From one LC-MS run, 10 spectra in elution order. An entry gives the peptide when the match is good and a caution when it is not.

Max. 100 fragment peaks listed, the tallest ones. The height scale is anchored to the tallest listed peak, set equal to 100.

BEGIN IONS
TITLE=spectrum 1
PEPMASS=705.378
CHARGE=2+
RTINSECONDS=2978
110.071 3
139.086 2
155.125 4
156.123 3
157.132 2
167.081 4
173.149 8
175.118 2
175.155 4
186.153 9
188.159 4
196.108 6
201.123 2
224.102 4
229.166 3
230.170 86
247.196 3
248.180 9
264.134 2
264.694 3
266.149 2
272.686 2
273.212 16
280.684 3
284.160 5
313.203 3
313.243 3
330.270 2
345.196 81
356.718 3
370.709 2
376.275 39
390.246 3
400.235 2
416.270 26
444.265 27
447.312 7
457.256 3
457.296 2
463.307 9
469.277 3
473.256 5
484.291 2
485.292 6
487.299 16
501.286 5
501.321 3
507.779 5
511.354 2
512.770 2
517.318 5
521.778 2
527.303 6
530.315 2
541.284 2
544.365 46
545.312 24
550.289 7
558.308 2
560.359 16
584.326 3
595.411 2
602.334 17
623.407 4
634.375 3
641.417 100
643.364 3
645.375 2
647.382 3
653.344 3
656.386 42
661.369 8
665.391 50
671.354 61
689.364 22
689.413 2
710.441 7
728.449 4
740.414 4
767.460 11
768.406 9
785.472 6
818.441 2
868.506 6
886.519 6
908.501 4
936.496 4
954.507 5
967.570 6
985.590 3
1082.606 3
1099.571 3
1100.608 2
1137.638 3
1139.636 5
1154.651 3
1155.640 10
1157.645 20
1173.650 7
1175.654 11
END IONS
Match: (+229.16)-DVTGS(+79.97)PPAK(+229.16)
Confidence in the match: 0.99
Chemical formula: C53[13C]8H103N12[15N]2O21P; Bonds covered: 8 of 8; Precursor neutral mass: 1408.741 Da; Order taken from the database: none
Labelled peaks: VT internal 201.123; whole tag 230.170; PPA internal 266.149; b1 345.196; y1 376.275; a2 416.270; b2 444.265; y2 447.312; y8-H3PO4²⁺ 484.291; a3 517.318; b3-H2O 527.303; y3 544.365; b3 545.312; b4-H2O 584.326; b4 602.334; y4-H2O 623.407; y4 641.417; p-H3PO4²⁺ 656.386; b5-H3PO4 671.354; y5-H3PO4 710.441; y6-H3PO4 767.460; b6-H3PO4 768.406; y7-H3PO4 868.506; b8-H3PO4 936.496; y8-H3PO4 967.570

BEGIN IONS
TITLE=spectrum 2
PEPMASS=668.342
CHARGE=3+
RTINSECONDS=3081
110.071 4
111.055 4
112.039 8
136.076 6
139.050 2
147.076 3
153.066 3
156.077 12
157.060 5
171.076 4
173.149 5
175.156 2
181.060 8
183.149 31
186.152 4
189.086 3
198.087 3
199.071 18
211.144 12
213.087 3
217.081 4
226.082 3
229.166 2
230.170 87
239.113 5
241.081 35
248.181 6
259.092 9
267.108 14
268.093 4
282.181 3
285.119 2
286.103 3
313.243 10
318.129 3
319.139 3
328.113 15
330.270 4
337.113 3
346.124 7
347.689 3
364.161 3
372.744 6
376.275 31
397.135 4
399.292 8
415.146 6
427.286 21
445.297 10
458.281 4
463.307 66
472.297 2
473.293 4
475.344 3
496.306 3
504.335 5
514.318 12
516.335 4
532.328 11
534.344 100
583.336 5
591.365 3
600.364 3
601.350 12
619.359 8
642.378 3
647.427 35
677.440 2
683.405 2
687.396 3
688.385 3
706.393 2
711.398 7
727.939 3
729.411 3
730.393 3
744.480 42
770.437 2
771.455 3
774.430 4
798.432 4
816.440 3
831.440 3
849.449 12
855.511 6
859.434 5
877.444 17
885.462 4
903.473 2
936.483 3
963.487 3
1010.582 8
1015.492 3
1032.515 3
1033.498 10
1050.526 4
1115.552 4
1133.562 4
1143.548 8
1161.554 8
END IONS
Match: (+42.01)-SESSSK(+229.16)SS(+79.97)QPLASK(+229.16)
Confidence in the match: 0.55
Competing matches: (+42.01)-SESSSK(+229.16)S(+79.97)SQPLASK(+229.16) (0.40)
Precursor neutral mass: 2002.004 Da
Labelled peaks for the first candidate: PL-CO internal 183.149; ES-CO internal 189.086; ES-H2O internal 199.071; PL internal 211.144; ES internal 217.081; whole tag 230.170; b2-H2O 241.081; b2 259.092; PLA internal 282.181; a3 318.129; b3-H2O 328.113; b3 346.124; y5²⁺ 372.744; y1 376.275; b4-H2O 415.146; y2-H2O 445.297; y2 463.307; SSK(+229.16)-H2O internal 514.318; y3-H2O 516.335; SSK(+229.16) internal 532.328; y3 534.344; SSSK(+229.16) internal 619.359; y4 647.427; y5 744.480; a6 849.449; y6-NH3 855.511; b6-H2O 859.434; b6 877.444; b8-H3PO4 1033.498; b9-H3PO4 1161.554

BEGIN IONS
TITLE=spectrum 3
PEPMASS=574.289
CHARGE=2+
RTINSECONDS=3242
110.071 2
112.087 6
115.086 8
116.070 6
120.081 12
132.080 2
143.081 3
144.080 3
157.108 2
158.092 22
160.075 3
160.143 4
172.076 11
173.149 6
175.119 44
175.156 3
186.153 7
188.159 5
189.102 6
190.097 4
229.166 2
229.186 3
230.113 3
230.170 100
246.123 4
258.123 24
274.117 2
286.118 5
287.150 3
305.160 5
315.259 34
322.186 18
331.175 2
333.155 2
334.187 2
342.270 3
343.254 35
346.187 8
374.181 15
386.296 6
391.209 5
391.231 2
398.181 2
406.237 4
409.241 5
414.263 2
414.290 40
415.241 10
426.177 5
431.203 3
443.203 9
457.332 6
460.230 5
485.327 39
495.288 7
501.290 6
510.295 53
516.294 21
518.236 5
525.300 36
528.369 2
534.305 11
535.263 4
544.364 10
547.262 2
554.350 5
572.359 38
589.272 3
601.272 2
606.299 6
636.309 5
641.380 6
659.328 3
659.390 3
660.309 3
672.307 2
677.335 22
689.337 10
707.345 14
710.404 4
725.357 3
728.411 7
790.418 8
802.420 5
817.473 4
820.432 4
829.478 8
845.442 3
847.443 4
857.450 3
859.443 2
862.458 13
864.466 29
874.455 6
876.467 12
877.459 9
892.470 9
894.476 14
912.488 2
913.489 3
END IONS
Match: (+229.16)-IAASSS(+79.97)FR
Confidence in the match: 0.98
Chemical formula: C44[13C]4H80N12[15N]O17P; Bonds covered: 7 of 7; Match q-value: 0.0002; Precursor neutral mass: 1146.563 Da; Order taken from the database: none
Labelled peaks: imm R-NH3 112.087; imm F 120.081; y1-H2O 157.108; y1-NH3 158.092; y1 175.119; AAS internal 230.113; whole tag 230.170; y2-NH3 305.160; a1 315.259; y2 322.186; b1 343.254; a2 386.296; y3-H3PO4 391.209; b2 414.290; a3 457.332; b3 485.327; p-H3PO4²⁺ 525.300; a4 544.364; b4-H2O 554.350; b4 572.359; y6-H3PO4 636.309; b5-H2O 641.380; b5 659.390; y7-H3PO4 707.345; b6-H3PO4 728.411

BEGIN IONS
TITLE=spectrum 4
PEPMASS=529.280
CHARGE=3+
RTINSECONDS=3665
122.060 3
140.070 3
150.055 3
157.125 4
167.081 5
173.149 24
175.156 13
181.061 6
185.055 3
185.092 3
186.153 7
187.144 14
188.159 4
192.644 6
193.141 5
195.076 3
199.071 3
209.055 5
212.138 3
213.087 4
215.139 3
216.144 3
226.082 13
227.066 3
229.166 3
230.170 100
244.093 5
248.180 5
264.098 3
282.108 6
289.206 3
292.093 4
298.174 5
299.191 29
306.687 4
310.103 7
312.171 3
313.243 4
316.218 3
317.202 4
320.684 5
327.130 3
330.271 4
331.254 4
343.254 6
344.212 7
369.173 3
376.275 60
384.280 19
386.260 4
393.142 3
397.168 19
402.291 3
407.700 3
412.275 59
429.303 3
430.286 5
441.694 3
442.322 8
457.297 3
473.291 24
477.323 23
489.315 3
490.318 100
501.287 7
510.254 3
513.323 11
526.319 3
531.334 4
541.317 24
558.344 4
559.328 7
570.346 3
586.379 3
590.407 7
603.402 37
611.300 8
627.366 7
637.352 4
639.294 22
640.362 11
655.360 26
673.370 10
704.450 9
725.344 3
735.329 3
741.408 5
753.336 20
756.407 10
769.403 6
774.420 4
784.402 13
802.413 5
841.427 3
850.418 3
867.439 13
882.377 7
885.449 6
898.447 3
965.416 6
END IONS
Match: (+229.16)-S(+79.97)LENETLNK(+229.16)
Confidence in the match: 0.99
Chemical formula: C59[13C]8H115N14[15N]2O25P; Bonds covered: 8 of 8; Precursor neutral mass: 1584.818 Da; Order taken from the database: none
Labelled peaks: TL-CO internal 187.144; TL internal 215.139; EN-H2O internal 226.082; whole tag 230.170; EN internal 244.093; y4-NH3²⁺ 344.212; a1 369.173; y1 376.275; b1 397.168; b2-H3PO4 412.275; y2-NH3 473.291; y2 490.318; b2 510.254; b3-H3PO4 541.317; y3-NH3 586.379; y3 603.402; a3 611.300; b3 639.294; b4-H3PO4 655.360; y4 704.450; a4 725.344; b4-H2O 735.329; b4 753.336; b5-H3PO4 784.402; b5 882.377; b6-H3PO4 885.449; b6-H2O 965.416

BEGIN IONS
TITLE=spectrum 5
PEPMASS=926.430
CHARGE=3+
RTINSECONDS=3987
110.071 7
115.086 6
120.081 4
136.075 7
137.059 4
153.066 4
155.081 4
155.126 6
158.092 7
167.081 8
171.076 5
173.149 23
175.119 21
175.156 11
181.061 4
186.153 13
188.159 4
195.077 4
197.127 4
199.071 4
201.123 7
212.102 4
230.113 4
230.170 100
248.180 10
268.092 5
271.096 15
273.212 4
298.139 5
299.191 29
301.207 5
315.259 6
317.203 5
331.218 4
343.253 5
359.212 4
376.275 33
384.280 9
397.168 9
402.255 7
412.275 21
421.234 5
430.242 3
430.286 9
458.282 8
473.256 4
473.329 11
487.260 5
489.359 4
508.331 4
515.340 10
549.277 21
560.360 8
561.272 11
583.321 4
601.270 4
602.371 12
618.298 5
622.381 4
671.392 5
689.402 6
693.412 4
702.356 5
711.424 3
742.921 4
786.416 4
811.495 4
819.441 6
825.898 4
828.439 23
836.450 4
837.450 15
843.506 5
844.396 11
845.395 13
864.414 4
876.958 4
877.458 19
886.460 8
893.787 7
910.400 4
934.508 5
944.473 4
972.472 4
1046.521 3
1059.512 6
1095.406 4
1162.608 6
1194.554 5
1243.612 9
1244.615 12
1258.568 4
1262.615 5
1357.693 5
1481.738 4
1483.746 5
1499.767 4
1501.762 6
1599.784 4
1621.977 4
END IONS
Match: (+229.16)-ATLSSTSGLDLM(+15.99)S(+79.97)ESGEGEISPQR
Confidence in the match: 0.80
Competing matches: (+229.16)-ATLSSTSGLDLM(+15.99)SES(+79.97)GEGEISPQR (0.05)
Precursor neutral mass: 2776.268 Da
Labelled peaks for the first candidate: y1-NH3 158.092; y1 175.119; whole tag 230.170; a1 273.212; b1 301.207; b2 402.255; y4 487.260; b3 515.340; y5-NH3 583.321; b4 602.371; b5-H2O 671.392; b5 689.402; y7 786.416; b8 934.508; y9 972.472; y10 1059.512; b10 1162.608

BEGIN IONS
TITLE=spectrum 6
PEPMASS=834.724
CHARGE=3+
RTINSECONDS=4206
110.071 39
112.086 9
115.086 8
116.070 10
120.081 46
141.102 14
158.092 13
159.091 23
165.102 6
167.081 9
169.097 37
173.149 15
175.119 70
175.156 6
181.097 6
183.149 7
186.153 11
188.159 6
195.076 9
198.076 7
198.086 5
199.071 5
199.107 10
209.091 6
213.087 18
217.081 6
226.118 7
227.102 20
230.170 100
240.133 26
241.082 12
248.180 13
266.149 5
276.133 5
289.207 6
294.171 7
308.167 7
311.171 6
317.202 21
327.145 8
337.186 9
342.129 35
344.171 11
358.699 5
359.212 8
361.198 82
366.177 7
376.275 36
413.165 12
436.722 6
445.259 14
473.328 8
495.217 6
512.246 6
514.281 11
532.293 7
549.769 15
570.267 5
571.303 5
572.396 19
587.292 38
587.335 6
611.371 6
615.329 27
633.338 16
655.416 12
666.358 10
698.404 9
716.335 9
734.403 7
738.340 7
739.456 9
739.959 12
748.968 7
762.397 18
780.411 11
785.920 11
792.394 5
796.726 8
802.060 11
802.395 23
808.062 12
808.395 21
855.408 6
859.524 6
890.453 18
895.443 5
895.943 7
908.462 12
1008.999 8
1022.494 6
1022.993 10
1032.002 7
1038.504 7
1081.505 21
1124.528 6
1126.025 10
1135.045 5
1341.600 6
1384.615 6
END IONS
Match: (+229.16)-SQSTFQLS(+79.97)SEPEREPEWR
Confidence in the match: 0.60
Competing matches: (+229.16)-SQSTFQLSS(+79.97)EPEREPEWR (0.35)
Precursor neutral mass: 2501.150 Da
Labelled peaks for the first candidate: imm R-NH3 112.086; imm F 120.081; y1-NH3 158.092; imm W 159.091; y1 175.119; whole tag 230.170; a1 289.207; b1 317.202; y2-NH3 344.171; y2 361.198; y6²⁺ 436.722; b2 445.259; EPER internal 512.246; b3-H2O 514.281; b3 532.293; y8²⁺ 549.769; y4-NH3 570.267; y4 587.292; b4-H2O 615.329; b4 633.338; y5 716.335; PEREPE internal 738.340; b5-H2O 762.397; b5 780.411; p-H3PO4³⁺ 802.060; p-H3PO4³⁺+i 802.395; y6-NH3 855.408; b6-H2O 890.453; b6 908.462; b16-H3PO4²⁺ 1022.494; b16-H3PO4²⁺+i 1022.993; y8-NH3 1081.505

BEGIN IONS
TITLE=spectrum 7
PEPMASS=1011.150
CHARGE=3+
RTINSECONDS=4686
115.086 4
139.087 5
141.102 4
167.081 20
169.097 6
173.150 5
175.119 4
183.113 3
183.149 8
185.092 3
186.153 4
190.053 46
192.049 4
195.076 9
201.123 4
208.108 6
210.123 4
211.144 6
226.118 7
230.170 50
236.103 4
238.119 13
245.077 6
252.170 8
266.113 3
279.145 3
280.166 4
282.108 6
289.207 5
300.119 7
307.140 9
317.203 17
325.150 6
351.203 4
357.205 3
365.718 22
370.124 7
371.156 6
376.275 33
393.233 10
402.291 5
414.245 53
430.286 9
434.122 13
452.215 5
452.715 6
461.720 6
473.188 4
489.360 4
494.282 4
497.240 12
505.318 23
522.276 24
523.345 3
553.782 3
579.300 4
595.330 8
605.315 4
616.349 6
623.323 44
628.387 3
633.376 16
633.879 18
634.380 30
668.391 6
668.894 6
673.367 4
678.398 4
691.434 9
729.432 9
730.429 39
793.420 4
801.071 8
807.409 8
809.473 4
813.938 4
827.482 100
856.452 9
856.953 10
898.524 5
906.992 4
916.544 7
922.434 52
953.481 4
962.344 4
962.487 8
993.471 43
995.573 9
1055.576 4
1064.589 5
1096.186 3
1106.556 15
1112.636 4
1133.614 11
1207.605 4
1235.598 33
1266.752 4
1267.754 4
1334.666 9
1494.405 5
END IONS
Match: (+229.16)-YETPSDAIEVIS(+79.97)PASS(+79.97)PAPPQEK(+229.16)
Confidence in the match: 0.65
Competing matches: (+229.16)-YETPSDAIEVISPAS(+79.97)S(+79.97)PAPPQEK(+229.16) (0.30); (+229.16)-YETPSDAIEVIS(+79.97)PAS(+79.97)SPAPPQEK(+229.16) (0.05)
Precursor neutral mass: 3030.428 Da
Labelled peaks for the first candidate: PA-CO internal 141.102; PS-H2O internal 167.081; PA internal 169.097; PS internal 185.092; PQ internal 226.118; whole tag 230.170; PSD-H2O internal 282.108; PSD internal 300.119; y4-NH3²⁺ 357.205; y4²⁺ 365.718; PSDA internal 371.156; y1 376.275; b1 393.233; y5²⁺ 414.245; PPQE internal 452.215; a2 494.282; y2 505.318; b2 522.276; a3 595.330; b3-H2O 605.315; y3-NH3 616.349; b3 623.323; y3 633.376; y4 730.429; b5 807.409; y5-H2O 809.473; y5 827.482; y6 898.524; b6 922.434; b7 993.471; y7 995.573; y8-H3PO4 1064.589; b8 1106.556; a9 1207.605; b9 1235.598; b10 1334.666

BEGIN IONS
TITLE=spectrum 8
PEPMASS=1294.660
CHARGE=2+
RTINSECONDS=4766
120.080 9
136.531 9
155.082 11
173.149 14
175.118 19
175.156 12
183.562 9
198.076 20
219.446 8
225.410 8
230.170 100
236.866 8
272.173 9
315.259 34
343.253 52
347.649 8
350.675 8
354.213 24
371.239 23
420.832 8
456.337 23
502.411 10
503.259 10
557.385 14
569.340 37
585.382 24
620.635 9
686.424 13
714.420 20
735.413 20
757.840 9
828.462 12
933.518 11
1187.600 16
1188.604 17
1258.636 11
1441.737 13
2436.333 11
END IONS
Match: (+229.16)-LLEENETEAVTVPTPS(+79.97)PTPVR
Confidence in the match: 0.95
Chemical formula: C107[13C]4H184N26[15N]O41P; Bonds covered: 10 of 20; Precursor neutral mass: 2587.305 Da; Order taken from the database: E6-E8, V10-S16, P17-T18, P19-V20
Labelled peaks: y1 175.118; whole tag 230.170; a1 315.259; b1 343.253; y3-NH3 354.213; y3 371.239; b2 456.337; a3 557.385; y5 569.340; b3 585.382; a4 686.424; b4 714.420; y7-H3PO4 735.413; b5 828.462; y9-H3PO4 933.518; b8 1187.600; b8+i 1188.604; b9 1258.636; b11-NH3 1441.737

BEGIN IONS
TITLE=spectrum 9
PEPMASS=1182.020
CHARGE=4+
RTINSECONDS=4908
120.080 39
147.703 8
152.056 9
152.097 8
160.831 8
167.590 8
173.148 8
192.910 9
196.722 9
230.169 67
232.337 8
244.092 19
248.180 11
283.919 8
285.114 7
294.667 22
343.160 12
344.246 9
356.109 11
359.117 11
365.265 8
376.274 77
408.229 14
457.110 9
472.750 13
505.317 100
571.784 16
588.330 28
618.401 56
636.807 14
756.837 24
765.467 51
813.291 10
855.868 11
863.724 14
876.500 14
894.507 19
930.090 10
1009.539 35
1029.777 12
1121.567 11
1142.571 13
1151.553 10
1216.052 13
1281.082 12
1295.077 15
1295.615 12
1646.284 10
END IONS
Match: (+229.16)-RSDVQEES(+79.97)EGSDTDDNK(+229.16)DS(+79.97)AAFEDNEVQDEFLEK(+229.16)
Confidence in the match: 0.35
Competing matches: (+229.16)-RSDVQEES(+79.97)EGS(+79.97)DTDDNK(+229.16)DSAAFEDNEVQDEFLEK(+229.16) (0.30); (+229.16)-RSDVQEES(+79.97)EGSDT(+79.97)DDNK(+229.16)DSAAFEDNEVQDEFLEK(+229.16) (0.20)
Precursor neutral mass: 4724.051 Da
Labelled peaks for the first candidate: imm F 120.080; whole tag 230.169; NE internal 244.092; b3²⁺ 294.667; DVQ internal 343.160; EDN internal 359.117; y1 376.274; b5²⁺ 408.229; b6²⁺ 472.750; y2 505.317; b8-H3PO4²⁺ 571.784; b3 588.330; y3 618.401; y4 765.467; y5-H2O 876.500; y5 894.507; y6 1009.539; b8-H3PO4 1142.571; b17²⁺ 1216.052

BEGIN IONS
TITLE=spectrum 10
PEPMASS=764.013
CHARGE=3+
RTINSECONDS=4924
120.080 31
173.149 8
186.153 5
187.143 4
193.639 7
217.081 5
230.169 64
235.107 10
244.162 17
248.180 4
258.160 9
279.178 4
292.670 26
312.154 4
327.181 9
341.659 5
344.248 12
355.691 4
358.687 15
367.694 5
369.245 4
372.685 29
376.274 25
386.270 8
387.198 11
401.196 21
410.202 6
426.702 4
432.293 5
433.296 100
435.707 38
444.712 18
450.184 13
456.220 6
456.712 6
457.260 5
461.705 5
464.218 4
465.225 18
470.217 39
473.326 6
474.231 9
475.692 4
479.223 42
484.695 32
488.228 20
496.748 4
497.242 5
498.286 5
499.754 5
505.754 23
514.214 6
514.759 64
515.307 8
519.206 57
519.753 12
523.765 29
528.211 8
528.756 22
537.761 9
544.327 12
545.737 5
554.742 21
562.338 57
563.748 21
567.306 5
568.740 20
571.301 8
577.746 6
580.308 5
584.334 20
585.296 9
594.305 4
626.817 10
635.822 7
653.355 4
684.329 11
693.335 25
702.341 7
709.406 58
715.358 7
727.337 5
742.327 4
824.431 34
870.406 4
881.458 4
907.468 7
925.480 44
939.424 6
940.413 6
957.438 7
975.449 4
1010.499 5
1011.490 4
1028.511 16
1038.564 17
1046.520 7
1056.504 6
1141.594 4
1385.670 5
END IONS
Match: (+229.16)-RES(+79.97)C(+57.02)GS(+79.97)SVLTDFEGK(+229.16)
Confidence in the match: 0.65
Competing matches: (+229.16)-RES(+79.97)C(+57.02)GSS(+79.97)VLTDFEGK(+229.16) (0.30)
Precursor neutral mass: 2289.017 Da
Labelled peaks for the first candidate: imm F 120.080; b1²⁺ 193.639; whole tag 230.169; b2²⁺ 258.160; b3-H3PO4²⁺ 292.670; b3²⁺ 341.659; b4-H3PO4²⁺ 372.685; y1 376.274; b1 386.270; b5-H3PO4²⁺ 401.196; y2 433.296; b5²⁺ 450.184; b6-H3PO4²⁺ 484.695; b2-NH3 498.286; b2 515.307; b7-H3PO4²⁺ 528.211; y3-H2O 544.327; y3 562.338; b8-H3PO4²⁺ 577.746; b3-H3PO4 584.334; y4 709.406; b11-H3PO4²⁺ 742.327; y5 824.431; y6-H2O 907.468; y6 925.480; y7 1038.564

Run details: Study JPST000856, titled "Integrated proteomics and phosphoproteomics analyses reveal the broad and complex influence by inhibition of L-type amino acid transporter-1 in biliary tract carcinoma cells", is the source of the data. The sample is from Homo sapiens. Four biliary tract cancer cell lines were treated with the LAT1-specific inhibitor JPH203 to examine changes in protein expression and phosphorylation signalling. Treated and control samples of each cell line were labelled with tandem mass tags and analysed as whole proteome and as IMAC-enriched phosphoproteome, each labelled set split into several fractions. The protein sample was treated with trypsin for digestion. Instrument = Q Exactive.